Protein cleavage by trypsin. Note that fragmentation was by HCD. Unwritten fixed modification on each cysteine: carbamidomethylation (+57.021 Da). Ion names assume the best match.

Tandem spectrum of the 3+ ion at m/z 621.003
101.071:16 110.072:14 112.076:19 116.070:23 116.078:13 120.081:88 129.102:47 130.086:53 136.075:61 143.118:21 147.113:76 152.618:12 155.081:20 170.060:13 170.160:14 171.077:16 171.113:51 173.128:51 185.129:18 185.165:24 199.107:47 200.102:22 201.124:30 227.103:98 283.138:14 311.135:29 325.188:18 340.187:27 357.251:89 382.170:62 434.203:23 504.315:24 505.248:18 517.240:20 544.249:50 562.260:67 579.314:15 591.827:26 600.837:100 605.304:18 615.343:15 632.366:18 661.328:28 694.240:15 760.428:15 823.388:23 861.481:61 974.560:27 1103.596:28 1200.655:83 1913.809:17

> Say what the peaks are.
y1 147.113
y3 357.251
y4 504.315
y5 632.366
y6 760.428
y7 861.481
y8 974.560
y9 1103.596
y10 1200.655
y10++ 600.837
b2 200.102
b6 562.260
b7 661.328
y1-H2O 129.102
y1-NH3 130.086
y5-NH3 615.343
y10-H2O++ 591.827
b4-NH3 311.135
b5-NH3 382.170
b6-H2O 544.249
a1 101.071
internal PE-CO 199.107
internal PE 227.103
internal PEL 340.187
immonium F 120.081
immonium Y 136.075

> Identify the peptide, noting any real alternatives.
QAGAAYVPELTQQFPLK [0.99]

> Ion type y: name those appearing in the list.
y1, y3, y4, y5, y6, y7, y8, y9 and y10.

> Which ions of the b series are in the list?
b2, b6 and b7.

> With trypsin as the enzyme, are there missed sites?
No.

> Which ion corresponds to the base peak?
Ion y10++ is the peak at m/z 600.837: the last 10 residues (PELTQQFPLK), charge 2+.